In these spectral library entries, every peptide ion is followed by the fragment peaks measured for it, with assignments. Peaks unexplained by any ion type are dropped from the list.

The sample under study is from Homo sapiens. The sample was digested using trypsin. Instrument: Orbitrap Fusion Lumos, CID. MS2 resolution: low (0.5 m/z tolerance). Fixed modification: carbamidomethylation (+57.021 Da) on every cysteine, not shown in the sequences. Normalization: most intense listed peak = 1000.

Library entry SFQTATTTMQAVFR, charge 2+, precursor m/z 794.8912
1) 322.17:225 [y2]
2) 421.27:156 [y3]
3) 492.15:292 [y4]
4) 517.13:248 [b5-H2O]
5) 535.22:225 [b5]
6) 620.23:250 [y5]
7) 621.26:77 [y5 iso1]
8) 636.27:110 [b6]
9) 719.33:177 [b7-H2O]
10) 751.33:278 [y6]
11) 752.42:72 [y6 iso1]
12) 786.08:1000 [precursor-H2O^2]
13) 820.28:102 [b8-H2O]
14) 852.38:281 [y7]
15) 853.45:125 [y7 iso1]
16) 951.39:101 [b9-H2O]
17) 953.45:291 [y8]
18) 954.36:125 [y8 iso1]
19) 969.46:98 [b9]
20) 1054.49:833 [y9]
21) 1055.45:313 [y9 iso1]
22) 1079.55:93 [b10-H2O]
23) 1097.37:204 [b10]
24) 1125.52:93 [y10]
25) 1126.33:80 [y10 iso1]
26) 1168.43:208 [b11]
27) 1226.62:166 [y11]
28) 1227.62:88 [y11 iso1]
29) 1267.56:210 [b12]
30) 1268.58:142 [b12 iso1]
31) 1414.66:82 [b13]
Confidence: secure